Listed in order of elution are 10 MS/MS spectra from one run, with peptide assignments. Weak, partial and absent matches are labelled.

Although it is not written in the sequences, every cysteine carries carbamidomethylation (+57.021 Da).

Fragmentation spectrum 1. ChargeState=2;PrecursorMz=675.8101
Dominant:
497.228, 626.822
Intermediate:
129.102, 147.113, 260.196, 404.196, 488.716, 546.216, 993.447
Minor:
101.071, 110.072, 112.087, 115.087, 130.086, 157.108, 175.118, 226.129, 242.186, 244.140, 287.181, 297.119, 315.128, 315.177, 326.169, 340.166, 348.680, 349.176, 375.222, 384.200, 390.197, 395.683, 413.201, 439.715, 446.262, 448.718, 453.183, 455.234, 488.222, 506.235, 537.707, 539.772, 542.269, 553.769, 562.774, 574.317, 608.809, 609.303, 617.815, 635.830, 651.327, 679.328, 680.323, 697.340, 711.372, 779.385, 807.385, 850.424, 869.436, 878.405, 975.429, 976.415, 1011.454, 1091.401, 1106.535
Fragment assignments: y1 at 147.113 | y2 at 260.196 | y3 at 375.222 | y4 at 446.262 | y5 at 574.317 | y6 at 711.372 | y8 at 869.436 | b2 at 244.140 | b3 at 315.177 | b8++ at 453.183 | b10++ at 546.216 | y1-H2O at 129.102 | y1-NH3 at 130.086 | y2-H2O at 242.186 | b2-H2O at 226.129 | b4-H3PO4 at 384.200 | b5-H3PO4 at 455.234 | b6-H3PO4 at 542.269 | b7-H3PO4 at 679.328 | b7-H3PO4++ at 340.166 | b8-H3PO4 at 807.385 | b8-H3PO4++ at 404.196 | b9-H3PO4++ at 439.715 | b10-H3PO4 at 993.447 | b10-H3PO4++ at 497.228 | b10-NH3++ at 537.707 | b11-H3PO4 at 1106.535 | b11-H3PO4++ at 553.769 | a3 at 287.181 | p-H3PO4++ at 626.822 | internal QAD at 315.128 | imm. Q at 101.071 | imm. H at 110.072 | imm. R-NH3 at 112.087
Shortlist:
#1 RSAS(ph)ASHQADIK 95%
PTMs: phosphorylation on S4
Molecular formula: C51H88N19O22P
Matched intensity: 75%
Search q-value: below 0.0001
Protein: Delta(14)-sterol reductase LBR (LBR, Q14739)
Organism: Homo sapiens
Measured neutral mass: 1349.606 Da

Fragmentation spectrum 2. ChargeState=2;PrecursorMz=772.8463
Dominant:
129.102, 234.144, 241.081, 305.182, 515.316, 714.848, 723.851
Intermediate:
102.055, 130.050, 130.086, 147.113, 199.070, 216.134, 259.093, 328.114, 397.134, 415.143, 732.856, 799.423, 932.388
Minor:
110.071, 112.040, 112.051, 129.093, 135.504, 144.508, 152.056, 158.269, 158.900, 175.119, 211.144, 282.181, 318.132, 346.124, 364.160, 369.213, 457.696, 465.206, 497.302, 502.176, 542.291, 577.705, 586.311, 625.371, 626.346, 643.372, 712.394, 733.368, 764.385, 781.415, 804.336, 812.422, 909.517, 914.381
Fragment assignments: y1 at 147.113 | y2 at 234.144 | y3 at 305.182 | y5 at 515.316 | y6 at 643.372 | b1 at 130.050 | b2 at 259.093 | b3 at 346.124 | y1-H2O at 129.102 | y1-NH3 at 130.086 | y2-H2O at 216.134 | y5-H2O at 497.302 | y6-H2O at 625.371 | y6-NH3 at 626.346 | y7-H3PO4 at 712.394 | y8-H3PO4 at 799.423 | b2-H2O at 241.081 | b3-H2O at 328.114 | b4-H2O at 415.143 | b5-H2O at 502.176 | b8-H3PO4 at 804.336 | b9-H3PO4 at 932.388 | a1 at 102.055 | a3 at 318.132 | p-H3PO4++ at 723.851 | internal PL at 211.144 | internal PLA at 282.181 | internal PLAS at 369.213
Shortlist:
#1 (ac)-SESSSKSS(ph)QPLASK 70%
#2 (ac)-SESSSKS(ph)SQPLASK 20%
The site of the modification is ambiguous.
Protein: High mobility group protein HMG-I/HMG-Y (HMGA1, P17096)
Organism: Homo sapiens
Measured neutral mass: 1543.678 Da

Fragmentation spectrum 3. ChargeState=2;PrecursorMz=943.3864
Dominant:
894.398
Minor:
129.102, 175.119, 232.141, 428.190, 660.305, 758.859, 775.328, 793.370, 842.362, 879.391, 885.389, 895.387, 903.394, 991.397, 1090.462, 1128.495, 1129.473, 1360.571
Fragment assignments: y1 at 175.119 | y2 at 232.141 | y7 at 660.305 | y8 at 775.328 | y10 at 991.397 | y11 at 1090.462 | y15++ at 758.859 | y16++ at 842.362 | y16-H3PO4++ at 793.370 | b4-H3PO4 at 428.190 | b11-H3PO4 at 1128.495 | p-H3PO4++ at 894.398
Shortlist:
#1 SDS(ph)RAQAVSEDAGGNEGR 98%
PTMs: phosphorylation on S3
Molecular formula: C68H113N26O35P
Matched intensity: 87%
Protein: Eukaryotic translation initiation factor 3 subunit B (EIF3B, P55884)
Organism: Homo sapiens
Measured neutral mass: 1884.758 Da

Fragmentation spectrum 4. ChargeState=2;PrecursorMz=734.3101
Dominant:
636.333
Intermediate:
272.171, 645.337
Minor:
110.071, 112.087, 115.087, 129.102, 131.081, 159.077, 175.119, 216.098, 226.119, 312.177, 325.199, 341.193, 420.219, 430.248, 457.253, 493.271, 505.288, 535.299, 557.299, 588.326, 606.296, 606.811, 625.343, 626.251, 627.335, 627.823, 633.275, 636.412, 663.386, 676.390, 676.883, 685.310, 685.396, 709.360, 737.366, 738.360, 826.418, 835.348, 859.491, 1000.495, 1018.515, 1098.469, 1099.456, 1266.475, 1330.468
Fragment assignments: y1 at 175.119 | y2 at 272.171 | y5 at 633.275 | b2 at 159.077 | b3 at 216.098 | b9 at 835.348 | y3-H3PO4 at 341.193 | y5-H3PO4 at 535.299 | y8-H3PO4 at 859.491 | y8-H3PO4++ at 430.248 | b9-H3PO4 at 737.366 | b12-H3PO4 at 1098.469 | a2 at 131.081 | internal PAR at 325.199 | imm. R-NH3 at 112.087
Shortlist:
#1 SAGAGS(ph)PARPPS(ph)PR 99%
PTMs: phosphorylation on S6 and phosphorylation on S12
Molecular formula: C54H92N20O24P2
Matched intensity: 32%
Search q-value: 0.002
Protein: U7 snRNA-associated Sm-like protein LSm11 (LSM11, P83369)
Organism: Homo sapiens
Measured neutral mass: 1466.606 Da

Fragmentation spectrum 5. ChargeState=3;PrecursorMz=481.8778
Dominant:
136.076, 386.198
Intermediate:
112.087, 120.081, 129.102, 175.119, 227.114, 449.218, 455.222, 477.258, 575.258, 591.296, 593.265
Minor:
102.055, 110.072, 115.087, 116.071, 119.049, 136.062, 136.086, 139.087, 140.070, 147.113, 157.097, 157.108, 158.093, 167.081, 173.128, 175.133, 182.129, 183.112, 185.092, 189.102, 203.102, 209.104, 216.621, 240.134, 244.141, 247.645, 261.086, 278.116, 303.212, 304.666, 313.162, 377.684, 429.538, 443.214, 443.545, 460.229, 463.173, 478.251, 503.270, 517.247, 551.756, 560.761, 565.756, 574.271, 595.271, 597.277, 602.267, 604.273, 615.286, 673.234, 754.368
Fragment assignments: y1 at 175.119 | y3++ at 247.645 | y4++ at 304.666 | y5++ at 386.198 | y7++ at 517.247 | b2 at 244.141 | b5 at 673.234 | y1-H2O at 157.108 | y1-NH3 at 158.093 | y3-NH3 at 477.258 | y4-NH3 at 591.296 | y5-NH3 at 754.368 | y5-NH3++ at 377.684 | y8-H3PO4++ at 551.756 | b2-NH3 at 227.114 | b3-H3PO4 at 313.162 | b4-H3PO4 at 460.229 | b5-H3PO4 at 575.258 | p-H3PO4+++ at 449.218 | internal YN at 278.116 | internal YNYR at 597.277 | imm. R-NH3 at 112.087 | imm. F at 120.081 | imm. Y at 136.076
Shortlist:
#1 SRS(ph)FDYNYRR 99%
PTMs: phosphorylation on S3
Molecular formula: C59H87N20O21P
Matched intensity: 64%
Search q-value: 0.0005
Protein: Serine/arginine-rich splicing factor 10 (SRSF10, O75494)
Organism: Homo sapiens
Measured neutral mass: 1442.612 Da

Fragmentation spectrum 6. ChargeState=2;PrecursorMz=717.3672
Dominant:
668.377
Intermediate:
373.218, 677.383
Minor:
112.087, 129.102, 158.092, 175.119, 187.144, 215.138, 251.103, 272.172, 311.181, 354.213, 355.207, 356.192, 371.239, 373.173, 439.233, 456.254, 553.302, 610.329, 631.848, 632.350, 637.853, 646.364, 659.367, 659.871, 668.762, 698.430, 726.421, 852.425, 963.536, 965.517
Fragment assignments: y1 at 175.119 | y3 at 373.218 | b2 at 215.138 | b3 at 371.239 | b6 at 726.421 | y1-NH3 at 158.092 | y3-H2O at 355.207 | y3-NH3 at 356.192 | y4-H3PO4 at 456.254 | y6-H3PO4 at 610.329 | y8-H3PO4 at 852.425 | y9-H3PO4 at 965.517 | b3-NH3 at 354.213 | b9-H3PO4 at 963.536 | a2 at 187.144 | a6 at 698.430 | p-H3PO4++ at 668.377 | imm. R-NH3 at 112.087
Shortlist:
#1 TLRLNQPGT(ph)PTR 99%
PTMs: phosphorylation on T9
Molecular formula: C57H101N20O21P
Matched intensity: 73%
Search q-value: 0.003
Protein: Dual specificity mitogen-activated protein kinase kinase 2 (MAP2K2, P36507)
Organism: Homo sapiens
Measured neutral mass: 1432.720 Da

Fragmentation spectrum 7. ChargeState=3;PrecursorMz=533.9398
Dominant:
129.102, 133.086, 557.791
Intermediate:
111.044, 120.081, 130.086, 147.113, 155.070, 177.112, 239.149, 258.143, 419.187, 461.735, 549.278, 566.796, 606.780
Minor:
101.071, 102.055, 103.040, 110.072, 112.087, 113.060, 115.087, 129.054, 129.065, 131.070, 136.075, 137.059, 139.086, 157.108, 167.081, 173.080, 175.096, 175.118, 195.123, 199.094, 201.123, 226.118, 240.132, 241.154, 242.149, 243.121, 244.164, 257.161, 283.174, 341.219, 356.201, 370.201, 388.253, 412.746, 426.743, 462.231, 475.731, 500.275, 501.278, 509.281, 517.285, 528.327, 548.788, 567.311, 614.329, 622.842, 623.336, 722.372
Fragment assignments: y1 at 147.113 | y3 at 388.253 | b2++ at 157.108 | b7++ at 419.187 | b8++ at 475.731 | b10++ at 606.780 | y1-H2O at 129.102 | y1-NH3 at 130.086 | y2-H2O at 257.161 | y2-NH3 at 258.143 | b4-H3PO4++ at 241.154 | b7-H3PO4++ at 370.201 | b8-H3PO4++ at 426.743 | b9-H3PO4++ at 500.275 | b10-H3PO4++ at 557.791 | b11-H3PO4++ at 614.329 | p-H3PO4+++ at 501.278 | imm. Q at 101.071 | imm. R-NH3 at 112.087 | imm. F at 120.081
Shortlist:
#1 RRVS(ph)SNGIFDLQK 80%
#2 RRVSS(ph)NGIFDLQK 15%
The site of the modification is ambiguous.
Protein: Multiple C2 and transmembrane domain-containing protein 2 (MCTP2, Q6DN12)
Organism: Homo sapiens
Measured neutral mass: 1598.798 Da

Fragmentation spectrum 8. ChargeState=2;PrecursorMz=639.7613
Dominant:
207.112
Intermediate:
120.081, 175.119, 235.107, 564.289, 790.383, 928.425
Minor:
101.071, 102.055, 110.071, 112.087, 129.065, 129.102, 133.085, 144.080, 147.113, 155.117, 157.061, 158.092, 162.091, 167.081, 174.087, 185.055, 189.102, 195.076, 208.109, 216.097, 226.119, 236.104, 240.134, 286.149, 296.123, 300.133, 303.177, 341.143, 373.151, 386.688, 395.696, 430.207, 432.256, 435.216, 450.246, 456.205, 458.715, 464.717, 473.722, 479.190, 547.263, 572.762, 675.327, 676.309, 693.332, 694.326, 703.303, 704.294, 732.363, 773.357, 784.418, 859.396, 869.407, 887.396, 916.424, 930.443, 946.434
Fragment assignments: y1 at 175.119 | y2 at 303.177 | y3 at 450.246 | y4 at 564.289 | y5 at 693.332 | y6 at 790.383 | y6++ at 395.696 | y7++ at 479.190 | b2 at 235.107 | y1-NH3 at 158.092 | y2-NH3 at 286.149 | y4-NH3 at 547.263 | y5-H2O at 675.327 | y5-NH3 at 676.309 | y6-NH3 at 773.357 | y6-H2O++ at 386.688 | y7-H3PO4 at 859.396 | y7-H3PO4++ at 430.207 | y8-H3PO4 at 946.434 | y8-H3PO4++ at 473.722 | a2 at 207.112 | internal PEN at 341.143 | imm. Q at 101.071 | imm. E at 102.055 | imm. R-NH3 at 112.087 | imm. F at 120.081
Shortlist:
#1 SFSS(ph)PENFQR 99%
PTMs: phosphorylation on S4
Molecular formula: C52H76N15O21P
Matched intensity: 67%
Protein: RNA-binding protein 7 (RBM7, Q9Y580)
Organism: Homo sapiens
Measured neutral mass: 1277.508 Da

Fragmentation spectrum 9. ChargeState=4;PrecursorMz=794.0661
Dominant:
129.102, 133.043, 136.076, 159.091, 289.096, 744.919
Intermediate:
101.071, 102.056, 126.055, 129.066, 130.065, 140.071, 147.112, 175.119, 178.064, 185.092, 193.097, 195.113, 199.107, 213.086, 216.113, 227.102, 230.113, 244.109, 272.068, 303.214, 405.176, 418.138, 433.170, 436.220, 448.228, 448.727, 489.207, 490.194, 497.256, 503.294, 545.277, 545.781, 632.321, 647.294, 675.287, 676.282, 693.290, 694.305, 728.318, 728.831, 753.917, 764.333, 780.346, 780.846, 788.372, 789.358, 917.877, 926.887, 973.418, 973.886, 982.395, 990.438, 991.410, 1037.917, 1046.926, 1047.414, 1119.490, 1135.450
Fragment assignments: y1 at 147.112 | y2 at 303.214 | y4 at 503.294 | y8 at 990.438 | y9 at 1119.490 | b2 at 230.113 | b6 at 693.290 | y1-H2O at 129.102 | y8-NH3 at 973.418 | y16-H3PO4++ at 926.887 | y17-H3PO4++ at 991.410 | y19-H3PO4++ at 1135.450 | b2-NH3 at 213.086 | b4-NH3 at 433.170 | b5-H2O at 489.207 | b5-NH3 at 490.194 | b6-H2O at 675.287 | b6-NH3 at 676.282 | b7-H2O at 788.372 | b7-NH3 at 789.358 | a1 at 101.071 | internal CQE at 418.138 | imm. E at 102.056 | imm. C(cam) at 133.043 | imm. Y at 136.076 | imm. W at 159.091
Shortlist:
#1 QTGYGWICQECDS(ph)SSSKEDENEAERK 30%
#2 QTGYGWICQECDSS(ph)SSKEDENEAERK 30%
#3 QTGYGWICQECDSSS(ph)SKEDENEAERK 15%
#4 QTGYGWICQECDSSSS(ph)KEDENEAERK 10%
The site of the modification is ambiguous.
Protein: PHD finger protein 14 (PHF14, O94880)
Organism: Homo sapiens
Measured neutral mass: 3172.235 Da

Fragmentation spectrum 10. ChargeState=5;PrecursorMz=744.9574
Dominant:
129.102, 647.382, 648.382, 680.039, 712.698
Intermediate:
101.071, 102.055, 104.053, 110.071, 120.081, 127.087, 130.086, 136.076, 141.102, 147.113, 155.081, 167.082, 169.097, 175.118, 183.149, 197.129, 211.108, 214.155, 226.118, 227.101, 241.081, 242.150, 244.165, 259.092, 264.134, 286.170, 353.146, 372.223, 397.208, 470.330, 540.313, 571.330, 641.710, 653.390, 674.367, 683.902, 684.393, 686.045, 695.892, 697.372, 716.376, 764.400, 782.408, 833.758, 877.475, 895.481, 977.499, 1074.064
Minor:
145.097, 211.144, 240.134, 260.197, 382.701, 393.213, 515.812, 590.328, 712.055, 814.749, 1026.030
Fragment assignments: y1 at 147.113 | y3 at 372.223 | y5 at 540.313 | y9++ at 515.812 | y12++ at 697.372 | b2 at 242.150 | b8 at 782.408 | b9 at 895.481 | y1-H2O at 129.102 | y1-NH3 at 130.086 | y12-H3PO4++ at 648.382 | y13-H3PO4++ at 683.902 | y20-H3PO4++ at 1074.064 | b4-NH3 at 393.213 | b8-H2O at 764.400 | b9-H2O at 877.475 | a1 at 101.071 | a2 at 214.155 | internal PALD at 397.208 | imm. E at 102.055 | imm. M at 104.053 | imm. H at 110.071
Shortlist:
#1 QLPALDGSLMGPES(ph)PPAQEEEAPVS(ph)PHKKPAPQK 80%
#2 QLPALDGS(ph)LMGPESPPAQEEEAPVS(ph)PHKKPAPQK 10%
The site of the modification is ambiguous.
Protein: Protein KRI1 homolog (KRI1, Q8N9T8)
Organism: Homo sapiens
Measured neutral mass: 3719.751 Da

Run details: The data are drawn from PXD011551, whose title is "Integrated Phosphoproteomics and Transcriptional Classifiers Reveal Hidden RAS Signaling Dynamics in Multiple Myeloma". Taxonomy: Homo sapiens. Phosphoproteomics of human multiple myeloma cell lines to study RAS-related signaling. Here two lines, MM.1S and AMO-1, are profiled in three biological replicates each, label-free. The sample: health: multiple myeloma; strain: AMO-1; extract: phosphopeptide enrichment (Fe3+-IMAC). The proteins underwent trypsin digestion. Fragmentation by HCD; spectra measured on Q Exactive Plus.